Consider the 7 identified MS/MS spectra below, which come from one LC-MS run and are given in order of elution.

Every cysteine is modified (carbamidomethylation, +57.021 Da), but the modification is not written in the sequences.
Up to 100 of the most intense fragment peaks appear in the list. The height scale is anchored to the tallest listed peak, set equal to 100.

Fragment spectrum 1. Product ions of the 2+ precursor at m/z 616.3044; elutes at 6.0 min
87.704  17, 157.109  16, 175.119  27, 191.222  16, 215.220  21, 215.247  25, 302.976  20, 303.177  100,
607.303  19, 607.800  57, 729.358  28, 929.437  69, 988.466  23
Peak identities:
175.12  y1
303.18  y2
988.47  y9
729.36  b7
929.44  b9
157.11  y1-H2O
607.30  p-H2O²⁺
607.80  p-NH3²⁺
Match: RSPSTAEAEQR - strong
Chemical formula: C48H82N18O20 | Bond coverage: 4 of 10 | Source protein: Uncharacterized protein (FRAAL0955, Q0RS44) | Order not fixed by the main ion series: R1-S2, P3-E7, A8-E9

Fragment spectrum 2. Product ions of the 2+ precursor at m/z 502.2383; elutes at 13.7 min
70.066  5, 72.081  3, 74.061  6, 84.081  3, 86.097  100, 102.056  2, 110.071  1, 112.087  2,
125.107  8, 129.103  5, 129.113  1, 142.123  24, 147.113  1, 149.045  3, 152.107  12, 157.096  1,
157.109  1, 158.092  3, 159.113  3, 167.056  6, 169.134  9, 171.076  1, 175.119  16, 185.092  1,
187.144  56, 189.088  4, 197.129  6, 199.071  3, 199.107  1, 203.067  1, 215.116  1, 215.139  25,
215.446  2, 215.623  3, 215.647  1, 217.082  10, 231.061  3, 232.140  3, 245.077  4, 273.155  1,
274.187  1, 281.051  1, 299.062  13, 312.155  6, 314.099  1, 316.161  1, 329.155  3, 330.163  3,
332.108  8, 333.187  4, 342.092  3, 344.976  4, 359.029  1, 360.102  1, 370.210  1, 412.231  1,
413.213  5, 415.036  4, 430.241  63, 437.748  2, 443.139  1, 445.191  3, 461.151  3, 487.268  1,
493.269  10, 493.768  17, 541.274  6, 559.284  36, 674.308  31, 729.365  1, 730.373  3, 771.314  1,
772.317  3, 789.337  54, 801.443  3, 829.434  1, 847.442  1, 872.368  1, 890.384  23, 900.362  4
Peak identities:
175.12  y1
232.14  y2
333.19  y3
430.24  y4
215.62  y4²⁺
559.28  y5
674.31  y6
789.34  y7
890.38  y8
215.14  b2
330.16  b3
445.19  b4
157.11  y1-H2O
158.09  y1-NH3
215.12  y2-NH3
316.16  y3-NH3
412.23  y4-H2O
413.21  y4-NH3
541.27  y5-H2O
772.32  y7-NH3
872.37  y8-H2O
197.13  b2-H2O
312.16  b3-H2O
187.14  a2
189.09  int. TD-CO
199.07  int. TD-H2O
199.11  int. PT
203.07  int. DD-CO
217.08  int. TD
231.06  int. DD
245.08  int. DE
314.10  int. TDD-H2O
332.11  int. TDD
342.09  int. DDE-H2O
360.10  int. DDE
461.15  int. TDDE
70.07  Imm-P
74.06  Imm-T
86.10  Imm-L/I
102.06  Imm-E
112.09  Imm-R-NH3
129.11  Imm-R
Match: LTDDEPTGR - very strong
Chemical formula: C40H66N12O18 | Bond coverage: 8 of 8 | Source protein: NAD(P)-binding domain-containing protein (FRAAL4276, Q0RHV5) | Order not fixed by the main ion series: none

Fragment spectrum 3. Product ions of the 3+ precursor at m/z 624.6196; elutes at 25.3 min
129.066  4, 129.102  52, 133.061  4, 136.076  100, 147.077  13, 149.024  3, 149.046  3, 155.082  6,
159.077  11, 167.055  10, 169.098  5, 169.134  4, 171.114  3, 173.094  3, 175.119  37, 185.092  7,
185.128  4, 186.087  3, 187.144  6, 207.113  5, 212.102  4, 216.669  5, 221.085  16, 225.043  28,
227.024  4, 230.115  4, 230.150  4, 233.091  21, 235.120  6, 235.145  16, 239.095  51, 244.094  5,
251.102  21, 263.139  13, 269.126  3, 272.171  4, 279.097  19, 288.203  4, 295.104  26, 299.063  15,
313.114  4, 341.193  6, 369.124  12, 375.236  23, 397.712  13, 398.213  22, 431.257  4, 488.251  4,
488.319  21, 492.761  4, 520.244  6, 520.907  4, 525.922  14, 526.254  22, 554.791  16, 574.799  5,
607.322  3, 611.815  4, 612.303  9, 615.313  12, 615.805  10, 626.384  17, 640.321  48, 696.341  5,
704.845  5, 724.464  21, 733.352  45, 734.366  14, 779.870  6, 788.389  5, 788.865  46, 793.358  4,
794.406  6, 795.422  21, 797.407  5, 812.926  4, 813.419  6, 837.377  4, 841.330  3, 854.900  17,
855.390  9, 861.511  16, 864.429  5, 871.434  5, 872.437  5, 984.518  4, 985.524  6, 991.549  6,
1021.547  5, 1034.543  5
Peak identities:
175.12  y1
288.20  y2
375.24  y3
488.32  y4
861.51  y7
431.26  y7²⁺
1021.55  y8
554.79  y9²⁺
611.82  y10²⁺
640.32  y11²⁺
704.85  y12²⁺
733.35  y13²⁺
854.90  y15²⁺
279.10  b2
696.34  y12-NH3²⁺
788.39  y14-H2O²⁺
788.87  y14-NH3²⁺
251.10  a2
244.09  int. GEG
136.08  Imm-Y
Match: YDQGEGNSCHVHLSLR - very strong
Chemical formula: C77H118N26O27S | Bond coverage: 13 of 15 | Source protein: Glutamine synthetase (FRAAL6426, Q0RBY1) | Order not fixed by the main ion series: H10-H12

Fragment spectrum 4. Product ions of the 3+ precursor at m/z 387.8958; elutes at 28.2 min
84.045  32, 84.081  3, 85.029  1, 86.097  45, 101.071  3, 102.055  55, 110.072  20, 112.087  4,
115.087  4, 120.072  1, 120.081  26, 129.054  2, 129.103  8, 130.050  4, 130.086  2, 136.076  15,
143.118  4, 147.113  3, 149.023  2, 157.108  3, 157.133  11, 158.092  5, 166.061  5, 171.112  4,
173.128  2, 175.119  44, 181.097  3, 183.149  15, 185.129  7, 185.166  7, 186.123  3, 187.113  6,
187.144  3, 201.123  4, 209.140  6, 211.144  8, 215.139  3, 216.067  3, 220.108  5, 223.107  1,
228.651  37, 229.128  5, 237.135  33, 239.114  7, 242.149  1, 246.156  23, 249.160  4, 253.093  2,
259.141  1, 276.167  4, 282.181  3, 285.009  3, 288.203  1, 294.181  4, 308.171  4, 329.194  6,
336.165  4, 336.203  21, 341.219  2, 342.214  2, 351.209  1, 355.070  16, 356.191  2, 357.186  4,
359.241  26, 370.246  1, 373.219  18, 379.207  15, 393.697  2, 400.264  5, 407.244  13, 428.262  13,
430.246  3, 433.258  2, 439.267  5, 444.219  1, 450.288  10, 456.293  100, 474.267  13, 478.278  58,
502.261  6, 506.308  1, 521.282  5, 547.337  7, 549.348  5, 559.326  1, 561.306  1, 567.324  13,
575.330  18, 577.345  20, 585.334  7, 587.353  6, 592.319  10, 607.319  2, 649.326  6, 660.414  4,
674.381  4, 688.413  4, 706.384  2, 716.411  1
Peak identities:
175.12  y1
246.16  y2
359.24  y3
456.29  y4
228.65  y4²⁺
585.33  y5
276.17  y8³⁺
237.14  b2
336.20  b3
407.24  b4
478.28  b5
577.35  b6
706.38  b7
157.11  y1-H2O
158.09  y1-NH3
229.13  y2-NH3
342.21  y3-NH3
439.27  y4-NH3
567.32  y5-H2O
209.14  a2
549.35  a6
143.12  int. VA-CO
157.13  int. LA-CO
171.11  int. VA
183.15  int. PL-CO
185.13  int. LA
211.14  int. PL
242.15  int. VAA
282.18  int. PLA
308.17  int. HVA
341.22  int. VAAV
379.21  int. HVAA
84.05  Imm-E-H2O
86.10  Imm-L/I
102.06  Imm-E
110.07  Imm-H
112.09  Imm-R-NH3
Match: VHVAAVEPLAR - very strong
Chemical formula: C52H88N16O14 | Bond coverage: 9 of 10 | Source protein: Possible iron-chelator utilization protein (FRAAL5597, Q0RE81) | Order not fixed by the main ion series: V1-H2

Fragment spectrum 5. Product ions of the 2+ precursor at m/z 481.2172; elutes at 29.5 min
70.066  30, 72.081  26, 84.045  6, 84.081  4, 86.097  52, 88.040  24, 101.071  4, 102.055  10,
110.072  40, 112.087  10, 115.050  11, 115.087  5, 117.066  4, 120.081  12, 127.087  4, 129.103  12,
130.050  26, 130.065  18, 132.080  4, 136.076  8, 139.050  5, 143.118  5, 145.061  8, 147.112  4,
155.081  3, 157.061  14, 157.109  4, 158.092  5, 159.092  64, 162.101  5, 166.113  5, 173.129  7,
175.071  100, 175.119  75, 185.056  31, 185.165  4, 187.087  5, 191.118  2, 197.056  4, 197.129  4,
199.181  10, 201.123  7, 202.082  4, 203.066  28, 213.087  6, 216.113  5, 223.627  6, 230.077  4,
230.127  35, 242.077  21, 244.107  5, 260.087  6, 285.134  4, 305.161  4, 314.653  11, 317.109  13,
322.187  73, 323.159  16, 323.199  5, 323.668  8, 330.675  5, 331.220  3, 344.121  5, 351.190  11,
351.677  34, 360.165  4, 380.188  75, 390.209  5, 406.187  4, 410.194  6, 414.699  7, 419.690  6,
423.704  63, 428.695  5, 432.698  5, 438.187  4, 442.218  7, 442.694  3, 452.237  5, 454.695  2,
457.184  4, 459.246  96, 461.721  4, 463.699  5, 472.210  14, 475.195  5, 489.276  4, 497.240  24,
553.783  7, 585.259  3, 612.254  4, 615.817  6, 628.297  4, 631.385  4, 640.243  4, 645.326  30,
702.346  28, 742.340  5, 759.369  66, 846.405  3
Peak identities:
175.12  y1
322.19  y2
459.25  y3
645.33  y4
702.35  y5
351.68  y5²⁺
759.37  y6
380.19  y6²⁺
846.41  y7
423.70  y7²⁺
203.07  b2
260.09  b3
317.11  b4
640.24  b6
157.11  y1-H2O
158.09  y1-NH3
305.16  y2-NH3
442.22  y3-NH3
628.30  y4-NH3
314.65  y4-NH3²⁺
742.34  y6-NH3
414.70  y7-H2O²⁺
185.06  b2-H2O
242.08  b3-H2O
88.04  a1
175.07  a2
612.25  a6
472.21  p-H2O²⁺
115.05  int. GG
117.07  int. SG-CO
145.06  int. SG
202.08  int. SGG
216.11  int. GW-CO
244.11  int. GW
285.13  int. HF
438.19  int. GGWH
110.07  Imm-H
112.09  Imm-R-NH3
120.08  Imm-F
159.09  Imm-W
Match: DSGGWHFR - very strong
Chemical formula: C43H56N14O12 | Bond coverage: 7 of 7 | Source protein: Tellurium resistance protein (terE, Q0RNC4) | Order not fixed by the main ion series: none

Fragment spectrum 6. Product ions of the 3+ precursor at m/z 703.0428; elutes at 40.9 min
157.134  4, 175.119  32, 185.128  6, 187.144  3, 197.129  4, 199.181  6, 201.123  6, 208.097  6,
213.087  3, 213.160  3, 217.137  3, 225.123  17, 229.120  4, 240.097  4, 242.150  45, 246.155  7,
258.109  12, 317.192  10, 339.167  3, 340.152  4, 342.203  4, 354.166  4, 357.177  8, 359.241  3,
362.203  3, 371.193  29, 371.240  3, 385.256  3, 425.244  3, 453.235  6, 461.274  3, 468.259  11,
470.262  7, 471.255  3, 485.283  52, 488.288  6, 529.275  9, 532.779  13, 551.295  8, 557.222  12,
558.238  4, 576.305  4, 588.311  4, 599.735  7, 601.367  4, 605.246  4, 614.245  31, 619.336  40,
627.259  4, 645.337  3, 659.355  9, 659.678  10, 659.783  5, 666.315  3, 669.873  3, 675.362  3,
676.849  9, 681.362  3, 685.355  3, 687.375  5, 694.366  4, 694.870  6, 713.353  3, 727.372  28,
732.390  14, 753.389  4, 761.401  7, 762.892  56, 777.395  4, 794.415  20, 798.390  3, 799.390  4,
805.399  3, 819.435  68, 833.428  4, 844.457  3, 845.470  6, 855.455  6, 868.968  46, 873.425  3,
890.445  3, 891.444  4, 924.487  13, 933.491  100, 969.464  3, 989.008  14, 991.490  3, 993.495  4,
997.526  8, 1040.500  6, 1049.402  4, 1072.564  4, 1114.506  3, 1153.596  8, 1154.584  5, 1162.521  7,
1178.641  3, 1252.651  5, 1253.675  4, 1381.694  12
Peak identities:
175.12  y1
371.24  y3
485.28  y4
794.42  y7
619.34  y11²⁺
676.85  y12²⁺
727.37  y13²⁺
762.89  y14²⁺
819.44  y15²⁺
868.97  y16²⁺
933.49  y17²⁺
997.53  y18²⁺
242.15  b2
371.19  b3
470.26  b4
468.26  y4-NH3
777.40  y7-NH3
924.49  y17-H2O²⁺
989.01  y18-NH3²⁺
225.12  b2-NH3
354.17  b3-NH3
453.24  b4-NH3
157.13  int. LA-CO
185.13  int. LA
197.13  int. PV
201.12  int. SL
213.09  int. PD
213.16  int. VL
229.12  int. EV
240.10  int. QE-H2O
258.11  int. QE
339.17  int. QEV-H2O
342.20  int. EVL
357.18  int. QEV
Match: IQEVLATDSSLRPPDNPVR - very strong
Chemical formula: C90H151N27O31 | Bond coverage: 12 of 18 | Source protein: ABC Phosphate-transporting ATPase (FRAAL0788, Q0RSK5) | Order not fixed by the main ion series: S9-R12, P13-D15, P17-V18
Apparently also in the isolation window: SGVAHFQAADETECLELAR (3+, m/z 702.00): y2 246.16, y3 359.24, y5 601.37, y6 761.40, b8 798.39, y7 890.45, y8 991.49

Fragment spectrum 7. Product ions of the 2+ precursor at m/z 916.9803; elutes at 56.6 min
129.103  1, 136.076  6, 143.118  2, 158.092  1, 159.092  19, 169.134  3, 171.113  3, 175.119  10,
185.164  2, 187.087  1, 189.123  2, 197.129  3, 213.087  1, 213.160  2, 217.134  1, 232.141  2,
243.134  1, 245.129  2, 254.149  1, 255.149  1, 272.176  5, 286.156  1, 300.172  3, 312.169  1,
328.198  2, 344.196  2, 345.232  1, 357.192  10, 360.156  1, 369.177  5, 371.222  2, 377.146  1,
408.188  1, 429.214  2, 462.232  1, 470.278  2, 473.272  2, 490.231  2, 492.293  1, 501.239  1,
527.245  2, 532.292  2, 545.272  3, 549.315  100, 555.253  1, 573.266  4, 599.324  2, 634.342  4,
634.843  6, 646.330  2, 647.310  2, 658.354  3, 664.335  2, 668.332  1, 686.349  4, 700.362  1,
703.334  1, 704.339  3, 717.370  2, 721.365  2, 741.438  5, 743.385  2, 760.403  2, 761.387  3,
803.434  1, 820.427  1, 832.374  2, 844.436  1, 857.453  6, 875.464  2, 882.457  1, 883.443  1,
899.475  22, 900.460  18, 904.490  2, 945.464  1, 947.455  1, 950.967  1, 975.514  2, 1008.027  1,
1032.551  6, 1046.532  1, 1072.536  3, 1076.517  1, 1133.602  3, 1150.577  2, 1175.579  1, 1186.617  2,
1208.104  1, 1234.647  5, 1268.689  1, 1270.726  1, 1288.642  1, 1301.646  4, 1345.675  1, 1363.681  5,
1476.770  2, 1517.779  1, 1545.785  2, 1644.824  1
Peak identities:
189.12  y2
803.43  y7
904.49  y8
975.51  y9
1032.55  y10
1133.60  y11
1234.65  y12
1363.68  y13
1476.77  y14
171.11  b2
357.19  b3
470.28  b4
599.32  b5
700.36  b6
1186.62  b11
1301.65  b12
1545.79  b14
1644.82  b15
1345.68  y13-H2O
143.12  a2
1517.78  a14
159.09  Imm-W
Match: AVWIETTGATRDPFVLG - very strong
Chemical formula: C84H129N21O25 | Bond coverage: 13 of 16 | Source protein: Aldehyde dehydrogenase (FRAAL3411, Q0RKA3) | Order not fixed by the main ion series: A1-V2, P13-F14, L16-G17

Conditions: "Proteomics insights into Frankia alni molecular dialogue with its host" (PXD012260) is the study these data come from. The sample originates from Frankia alni ACN14a. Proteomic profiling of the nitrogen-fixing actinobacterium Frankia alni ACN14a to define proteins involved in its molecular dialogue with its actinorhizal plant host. Sample conditions: strain: ACN14a. Enzymatic digestion was performed using trypsin. Instrument of acquisition: Q Exactive.